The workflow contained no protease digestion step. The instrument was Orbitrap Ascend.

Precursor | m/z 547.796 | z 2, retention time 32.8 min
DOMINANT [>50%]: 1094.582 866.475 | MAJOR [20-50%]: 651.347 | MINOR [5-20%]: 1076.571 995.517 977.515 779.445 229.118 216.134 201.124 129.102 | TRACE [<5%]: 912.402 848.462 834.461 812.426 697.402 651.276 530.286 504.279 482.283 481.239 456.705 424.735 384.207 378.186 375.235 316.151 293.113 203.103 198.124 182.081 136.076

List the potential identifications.
VESKFERTV
P(correct): 99%

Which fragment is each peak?
198.124 (int. SK-H2O), 201.124 (a2), 216.134 (int. SK), 229.118 (b2), 316.151 (b3), 375.235 (y3), 424.735 (y7-H2O(2+)), 504.279 (y4), 651.347 (y5), 779.445 (y6), 848.462 (y7-H2O), 866.475 (y7), 977.515 (b8), 995.517 (y8), 1094.582 (precursor)

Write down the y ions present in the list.
y3, y4, y5, y6, y7 and y8.